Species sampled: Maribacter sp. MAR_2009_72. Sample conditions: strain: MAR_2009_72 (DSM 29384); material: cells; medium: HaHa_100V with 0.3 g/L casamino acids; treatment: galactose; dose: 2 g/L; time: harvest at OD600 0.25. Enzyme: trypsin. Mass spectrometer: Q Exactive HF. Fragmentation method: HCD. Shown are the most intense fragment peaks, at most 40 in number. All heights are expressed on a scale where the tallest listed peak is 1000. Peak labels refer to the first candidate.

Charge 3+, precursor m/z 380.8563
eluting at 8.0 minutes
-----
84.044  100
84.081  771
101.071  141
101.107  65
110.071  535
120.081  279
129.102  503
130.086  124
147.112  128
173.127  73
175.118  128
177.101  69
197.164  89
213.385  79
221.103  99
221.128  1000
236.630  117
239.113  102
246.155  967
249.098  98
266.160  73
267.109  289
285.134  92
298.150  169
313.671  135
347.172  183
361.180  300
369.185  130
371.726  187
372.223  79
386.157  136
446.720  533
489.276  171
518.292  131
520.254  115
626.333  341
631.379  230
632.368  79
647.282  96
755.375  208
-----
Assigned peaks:
- 175.12: y1 +R
- 246.16: y2 +A
- 361.18: y3 +D
- 489.28: y4 +K
- 626.33: y5 +H
- 313.67: y5^2
- 755.38: y6 +E
- 446.72: y7^2 +H
- 298.15: y7^3
- 520.25: y8^2 +F
- 347.17: y8^3
- 236.63: y4-NH3^2
- 369.19: y6-H2O^2
- 221.13: a2
- 239.11: int. HE-CO
- 249.10: int. HE-H2O
- 266.16: int. HK
- 267.11: int. HE
- 285.13: int. FH
- 84.04: E-H2O immonium
- 84.08: K-NH3 immonium
- 101.11: K immonium
- 110.07: H immonium
- 120.08: F immonium
Sequence: TFHEHKDAR (0.99)
Mods: none
Error: -0.1 ppm
Precursor neutral mass: 1139.547 Da